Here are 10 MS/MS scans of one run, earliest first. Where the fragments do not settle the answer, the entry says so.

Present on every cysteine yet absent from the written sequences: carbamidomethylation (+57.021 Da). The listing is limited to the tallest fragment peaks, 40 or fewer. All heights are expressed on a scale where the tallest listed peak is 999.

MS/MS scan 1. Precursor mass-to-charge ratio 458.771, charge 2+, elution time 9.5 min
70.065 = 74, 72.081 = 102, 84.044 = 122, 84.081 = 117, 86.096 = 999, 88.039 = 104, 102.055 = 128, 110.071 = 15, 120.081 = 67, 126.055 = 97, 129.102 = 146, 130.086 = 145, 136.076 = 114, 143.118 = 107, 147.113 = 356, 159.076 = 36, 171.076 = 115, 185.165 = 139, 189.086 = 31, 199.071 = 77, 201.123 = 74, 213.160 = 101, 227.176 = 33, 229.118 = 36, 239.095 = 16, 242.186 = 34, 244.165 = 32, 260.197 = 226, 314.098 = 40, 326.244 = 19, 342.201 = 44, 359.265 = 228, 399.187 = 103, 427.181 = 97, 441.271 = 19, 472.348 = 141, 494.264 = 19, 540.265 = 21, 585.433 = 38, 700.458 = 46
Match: ESDLIVIK (prob. 99%)
Modified residues: none
Peak assignments: y1 = 147.113 | y2 = 260.197 | y3 = 359.265 | y4 = 472.348 | y5 = 585.433 | y6 = 700.458 | y1-H2O = 129.102 | y1-NH3 = 130.086 | y2-H2O = 242.186 | b2-H2O = 199.071 | b3-H2O = 314.098 | b4-H2O = 427.181 | b5-H2O = 540.265 | a1 = 102.055 | a2 = 189.086 | IV-CO internal = 185.165 | DL-CO internal = 201.123 | IV internal = 213.160 | LI internal = 227.176 | DL internal = 229.118 | LIV internal = 326.244 | DLI internal = 342.201 | DLIV internal = 441.271 | immonium V = 72.081 | immonium E-H2O = 84.044 | immonium K-NH3 = 84.081 | immonium L/I = 86.096 | immonium D = 88.039

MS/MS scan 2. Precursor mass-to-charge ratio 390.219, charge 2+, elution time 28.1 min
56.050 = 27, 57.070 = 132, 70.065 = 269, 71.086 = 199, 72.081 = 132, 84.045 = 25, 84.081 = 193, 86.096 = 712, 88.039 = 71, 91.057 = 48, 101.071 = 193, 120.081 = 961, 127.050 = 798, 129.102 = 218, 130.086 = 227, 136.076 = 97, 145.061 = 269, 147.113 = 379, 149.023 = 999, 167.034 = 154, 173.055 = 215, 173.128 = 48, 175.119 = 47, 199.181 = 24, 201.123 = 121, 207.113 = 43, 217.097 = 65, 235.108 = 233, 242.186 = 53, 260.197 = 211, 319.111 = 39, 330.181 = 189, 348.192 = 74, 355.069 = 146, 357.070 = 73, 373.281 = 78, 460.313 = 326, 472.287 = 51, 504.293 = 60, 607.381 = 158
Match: GDFSLLK (prob. 90%)
Modified residues: none
Peak assignments: y1 = 147.113 | y2 = 260.197 | y3 = 373.281 | y4 = 460.313 | y5 = 607.381 | b2 = 173.055 | y1-H2O = 129.102 | y1-NH3 = 130.086 | y2-H2O = 242.186 | a2 = 145.061 | SL-CO internal = 173.128 | SL internal = 201.123 | FS-CO internal = 207.113 | FS-H2O internal = 217.097 | FS internal = 235.108 | FSL-H2O internal = 330.181 | FSL internal = 348.192 | immonium K-NH3 = 84.081 | immonium L/I = 86.096 | immonium D = 88.039 | immonium F = 120.081

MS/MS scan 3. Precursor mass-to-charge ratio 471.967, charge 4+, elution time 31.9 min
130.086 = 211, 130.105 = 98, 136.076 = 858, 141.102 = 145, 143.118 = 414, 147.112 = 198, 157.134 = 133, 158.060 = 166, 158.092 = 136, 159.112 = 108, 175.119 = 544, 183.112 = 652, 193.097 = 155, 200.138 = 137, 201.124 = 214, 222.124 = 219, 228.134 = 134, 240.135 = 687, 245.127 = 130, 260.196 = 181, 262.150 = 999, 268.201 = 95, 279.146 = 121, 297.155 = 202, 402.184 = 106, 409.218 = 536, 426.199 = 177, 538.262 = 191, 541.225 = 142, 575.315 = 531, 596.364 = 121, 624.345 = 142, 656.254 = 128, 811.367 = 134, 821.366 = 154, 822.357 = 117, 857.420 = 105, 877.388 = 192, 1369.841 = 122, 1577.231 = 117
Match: unidentified

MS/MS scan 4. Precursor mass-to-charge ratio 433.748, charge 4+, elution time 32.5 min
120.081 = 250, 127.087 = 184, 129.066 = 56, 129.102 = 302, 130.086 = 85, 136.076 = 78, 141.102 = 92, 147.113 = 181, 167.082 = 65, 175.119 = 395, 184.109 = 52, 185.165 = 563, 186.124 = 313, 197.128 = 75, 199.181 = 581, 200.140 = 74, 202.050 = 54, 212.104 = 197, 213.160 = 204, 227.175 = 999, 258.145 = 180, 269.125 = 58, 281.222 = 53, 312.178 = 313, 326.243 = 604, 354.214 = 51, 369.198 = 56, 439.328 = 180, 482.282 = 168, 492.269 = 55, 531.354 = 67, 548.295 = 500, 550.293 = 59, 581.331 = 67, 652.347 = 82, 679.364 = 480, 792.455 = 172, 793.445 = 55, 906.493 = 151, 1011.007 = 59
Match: no confident match

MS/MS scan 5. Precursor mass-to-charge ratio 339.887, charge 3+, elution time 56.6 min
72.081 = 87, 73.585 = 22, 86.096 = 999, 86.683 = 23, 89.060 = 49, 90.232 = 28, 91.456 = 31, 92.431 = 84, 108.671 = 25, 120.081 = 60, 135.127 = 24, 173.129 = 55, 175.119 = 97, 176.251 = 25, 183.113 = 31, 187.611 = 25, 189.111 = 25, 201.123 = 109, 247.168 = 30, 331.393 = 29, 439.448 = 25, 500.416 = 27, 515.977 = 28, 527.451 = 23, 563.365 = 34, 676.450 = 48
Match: IEVLFLKR (prob. 35%)
Peak assignments: y1 = 175.119 | y4 = 563.365 | y5 = 676.450 | immonium V = 72.081 | immonium L/I = 86.096 | immonium F = 120.081

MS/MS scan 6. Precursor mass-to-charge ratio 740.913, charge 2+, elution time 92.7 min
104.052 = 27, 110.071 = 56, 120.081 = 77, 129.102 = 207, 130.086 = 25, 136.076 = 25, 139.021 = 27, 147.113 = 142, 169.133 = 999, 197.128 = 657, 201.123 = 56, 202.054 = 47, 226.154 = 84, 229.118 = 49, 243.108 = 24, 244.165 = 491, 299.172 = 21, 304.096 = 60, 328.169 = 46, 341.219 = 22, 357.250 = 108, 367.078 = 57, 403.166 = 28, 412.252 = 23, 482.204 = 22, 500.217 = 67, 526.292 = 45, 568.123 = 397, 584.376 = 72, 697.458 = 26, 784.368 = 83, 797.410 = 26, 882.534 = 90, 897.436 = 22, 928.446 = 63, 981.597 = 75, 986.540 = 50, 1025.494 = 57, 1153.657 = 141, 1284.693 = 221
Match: unidentified

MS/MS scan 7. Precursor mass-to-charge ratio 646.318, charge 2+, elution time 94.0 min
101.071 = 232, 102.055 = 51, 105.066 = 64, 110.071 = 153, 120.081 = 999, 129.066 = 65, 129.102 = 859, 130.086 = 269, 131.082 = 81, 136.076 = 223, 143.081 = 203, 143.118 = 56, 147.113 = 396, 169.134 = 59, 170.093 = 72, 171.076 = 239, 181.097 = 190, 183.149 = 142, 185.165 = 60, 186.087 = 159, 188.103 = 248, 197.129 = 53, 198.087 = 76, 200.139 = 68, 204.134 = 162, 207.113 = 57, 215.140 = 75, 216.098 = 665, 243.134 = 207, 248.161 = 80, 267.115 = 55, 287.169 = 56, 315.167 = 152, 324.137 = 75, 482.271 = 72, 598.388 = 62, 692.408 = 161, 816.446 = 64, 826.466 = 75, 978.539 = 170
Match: no confident match

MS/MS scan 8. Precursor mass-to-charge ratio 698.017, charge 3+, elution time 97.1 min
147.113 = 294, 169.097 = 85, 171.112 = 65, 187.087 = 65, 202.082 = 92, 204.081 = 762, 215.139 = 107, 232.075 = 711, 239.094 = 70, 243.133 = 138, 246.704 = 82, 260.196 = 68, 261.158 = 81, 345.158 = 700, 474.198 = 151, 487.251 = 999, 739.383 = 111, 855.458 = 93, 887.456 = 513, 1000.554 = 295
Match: CALELGIDGYISNAKPQDK (prob. 90%)
Modified residues: only the fixed ones
Peak assignments: y1 = 147.113 | y4 = 487.251 | y8 = 887.456 | y9 = 1000.554 | b2 = 232.075 | b3 = 345.158 | b4 = 474.198 | y3-NH3++ = 187.087 | b7-H2O = 739.383 | a2 = 204.081 | LG internal = 171.112 | SN internal = 202.082 | LE-CO internal = 215.139 | LE internal = 243.133

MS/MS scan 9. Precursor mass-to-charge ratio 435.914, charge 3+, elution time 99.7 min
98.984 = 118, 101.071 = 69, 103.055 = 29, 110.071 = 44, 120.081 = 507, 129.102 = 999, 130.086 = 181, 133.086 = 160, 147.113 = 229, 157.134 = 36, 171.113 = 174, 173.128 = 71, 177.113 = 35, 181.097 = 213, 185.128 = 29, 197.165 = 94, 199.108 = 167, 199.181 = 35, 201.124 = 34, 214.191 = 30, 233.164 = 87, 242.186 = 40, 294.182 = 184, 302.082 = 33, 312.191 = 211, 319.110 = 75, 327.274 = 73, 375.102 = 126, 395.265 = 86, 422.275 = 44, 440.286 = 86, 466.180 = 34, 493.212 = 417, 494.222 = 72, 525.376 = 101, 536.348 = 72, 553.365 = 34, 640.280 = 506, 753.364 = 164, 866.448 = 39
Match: GLVAVICEGLFK (prob. 80%)
Peak assignments: y1 = 147.113 | y2 = 294.182 | y6 = 753.364 | y7 = 866.448 | b2 = 171.113 | b5 = 440.286 | b6 = 553.365 | y1-H2O = 129.102 | y1-NH3 = 130.086 | b5-H2O = 422.275 | a3 = 242.186 | a6 = 525.376 | immonium F = 120.081

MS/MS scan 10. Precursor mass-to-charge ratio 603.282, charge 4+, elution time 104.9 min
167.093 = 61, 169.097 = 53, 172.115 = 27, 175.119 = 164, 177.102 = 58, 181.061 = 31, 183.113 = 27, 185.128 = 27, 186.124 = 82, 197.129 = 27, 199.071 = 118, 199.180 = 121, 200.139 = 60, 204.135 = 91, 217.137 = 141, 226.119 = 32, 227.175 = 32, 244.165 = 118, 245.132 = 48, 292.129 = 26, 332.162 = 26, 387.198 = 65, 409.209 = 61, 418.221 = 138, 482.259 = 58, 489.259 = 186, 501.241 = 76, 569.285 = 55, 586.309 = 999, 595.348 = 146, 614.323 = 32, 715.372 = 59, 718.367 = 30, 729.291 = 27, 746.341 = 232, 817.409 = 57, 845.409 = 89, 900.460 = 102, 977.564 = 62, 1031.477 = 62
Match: unidentified

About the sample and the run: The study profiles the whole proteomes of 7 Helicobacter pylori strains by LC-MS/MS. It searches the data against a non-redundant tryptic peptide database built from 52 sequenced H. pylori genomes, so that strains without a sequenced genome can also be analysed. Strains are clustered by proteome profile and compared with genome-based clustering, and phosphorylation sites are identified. Experimental condition: organism: Helicobacter pylori. The protease here was trypsin.